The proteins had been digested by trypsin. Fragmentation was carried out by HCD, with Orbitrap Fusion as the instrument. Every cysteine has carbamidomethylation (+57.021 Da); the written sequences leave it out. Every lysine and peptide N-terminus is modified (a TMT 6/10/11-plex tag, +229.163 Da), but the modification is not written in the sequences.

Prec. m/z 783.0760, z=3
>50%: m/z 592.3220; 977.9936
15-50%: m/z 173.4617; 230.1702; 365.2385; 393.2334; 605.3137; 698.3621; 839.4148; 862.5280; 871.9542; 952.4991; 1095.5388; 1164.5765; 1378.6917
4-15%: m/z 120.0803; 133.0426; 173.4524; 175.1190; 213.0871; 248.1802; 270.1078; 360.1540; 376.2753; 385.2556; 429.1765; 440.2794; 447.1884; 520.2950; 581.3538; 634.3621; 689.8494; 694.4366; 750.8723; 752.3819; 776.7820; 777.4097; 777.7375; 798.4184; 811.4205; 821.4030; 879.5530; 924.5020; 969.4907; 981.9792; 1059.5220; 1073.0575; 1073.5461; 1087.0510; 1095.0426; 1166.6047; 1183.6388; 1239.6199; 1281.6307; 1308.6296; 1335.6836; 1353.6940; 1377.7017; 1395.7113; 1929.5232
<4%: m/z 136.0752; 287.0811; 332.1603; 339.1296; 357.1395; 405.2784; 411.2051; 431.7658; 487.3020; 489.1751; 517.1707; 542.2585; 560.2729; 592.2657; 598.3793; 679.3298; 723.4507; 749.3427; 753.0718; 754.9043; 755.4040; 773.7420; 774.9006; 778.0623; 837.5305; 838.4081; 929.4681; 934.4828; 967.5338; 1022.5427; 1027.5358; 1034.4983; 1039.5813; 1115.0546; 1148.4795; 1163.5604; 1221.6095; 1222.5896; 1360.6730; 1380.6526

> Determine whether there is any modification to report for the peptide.
Nope.

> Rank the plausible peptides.
1) YPDFSIPDGSCPALGRPLR [0.99]

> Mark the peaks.
mz,ion
120.0803,F immonium
133.0426,C(cam) immonium
136.0752,Y immonium
175.1190,y1
213.0871,internal PD
230.1702,whole tag
270.1078,internal PDG
357.1395,internal PDGS
360.1540,internal PDF
365.2385,a1
385.2556,y3
393.2334,b1
431.7658,y8-NH3++
440.2794,y8++
447.1884,internal PDFS
517.1707,internal PDGSC
520.2950,y9++
560.2729,internal PDFSI
581.3538,y5-NH3
592.3220,y11++
598.3793,y5
605.3137,b3
689.8494,y13-NH3++
694.4366,y6-NH3
698.3621,y13++
752.3819,b4
754.9043,y14++
755.4040,y14++ 13C
798.4184,y15++
811.4205,a5
821.4030,b5-H2O
839.4148,b5
862.5280,y8-NH3
871.9542,y16++
879.5530,y8
924.5020,a6
929.4681,y17++
934.4828,b6-H2O
952.4991,b6
977.9936,y18++
981.9792,b16++
1039.5813,y9
1087.0510,b18++
1164.5765,b8
1166.6047,y11-NH3
1183.6388,y11
1221.6095,b9
1281.6307,y12-NH3
1308.6296,b10
1377.7017,y13-H2O
1378.6917,y13-NH3
1395.7113,y13

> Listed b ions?
b1, b3, b4, b5, b6, b8, b9, b10, b16 and b18.